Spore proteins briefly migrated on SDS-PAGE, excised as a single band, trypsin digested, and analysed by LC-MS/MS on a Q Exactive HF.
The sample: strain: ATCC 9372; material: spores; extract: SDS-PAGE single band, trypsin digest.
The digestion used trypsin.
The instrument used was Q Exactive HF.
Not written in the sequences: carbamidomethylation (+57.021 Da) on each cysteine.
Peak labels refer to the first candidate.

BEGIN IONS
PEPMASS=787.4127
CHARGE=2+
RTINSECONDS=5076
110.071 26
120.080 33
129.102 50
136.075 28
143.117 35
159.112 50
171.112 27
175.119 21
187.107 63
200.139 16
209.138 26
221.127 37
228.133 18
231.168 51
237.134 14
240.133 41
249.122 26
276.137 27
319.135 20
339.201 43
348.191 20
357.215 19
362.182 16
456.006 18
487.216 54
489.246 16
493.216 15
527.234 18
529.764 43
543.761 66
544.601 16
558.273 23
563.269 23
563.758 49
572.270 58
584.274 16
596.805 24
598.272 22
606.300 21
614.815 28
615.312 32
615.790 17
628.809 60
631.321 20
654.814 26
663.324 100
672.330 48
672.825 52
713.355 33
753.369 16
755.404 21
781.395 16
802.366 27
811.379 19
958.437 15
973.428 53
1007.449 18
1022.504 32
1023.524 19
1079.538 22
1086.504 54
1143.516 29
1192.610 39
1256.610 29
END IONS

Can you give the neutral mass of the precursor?
It is 1572.811 Da, since (m/z − 1.00728) × 2 gives that value.

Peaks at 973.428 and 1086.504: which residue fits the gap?
The residue matching the gap of 113.076 is leucine or isoleucine (L/I), residue mass 113.084.

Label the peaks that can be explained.
110.07 = H immonium; 120.08 = F immonium; 143.12 = internal IG-CO; 159.11 = internal SV-CO; 171.11 = internal IG; 187.11 = internal SV; 200.14 = internal NI-CO; 228.13 = internal NI; 231.17 = y(2); 276.14 = b(2); 487.22 = b(9) 2+; 527.23 = b(5); 543.76 = b(10) 2+; 563.27 = b(11)-H2O 2+; 563.76 = b(11)-NH3 2+; 572.27 = b(11) 2+; 628.81 = b(12) 2+; 663.32 = b(13)-H2O 2+; 672.33 = b(13) 2+; 713.36 = b(14)-NH3 2+; 755.40 = precursor-CH4SO 2+; 802.37 = b(7); 973.43 = b(9); 1022.50 = b(10)-CH4SO; 1079.54 = b(11)-CH4SO; 1086.50 = b(10); 1143.52 = b(11); 1192.61 = b(12)-CH4SO; 1256.61 = b(12)

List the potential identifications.
M[+15.9949]KHGGQFGNIGLSVI
Posterior probability: 0.99
Lower-ranked matches: none in contention

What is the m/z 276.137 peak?
The signal at m/z 276.137 corresponds to b(2), namely the first 2 residues (MK), charge 1+.

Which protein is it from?
Oxidoreductase (BATR1942_07305, A0ABN3Z8R7), residues 315 to 329.

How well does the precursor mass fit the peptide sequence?
theoretical_mz=787.4114; error=+1.7 ppm.

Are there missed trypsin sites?
1 missed: after K2.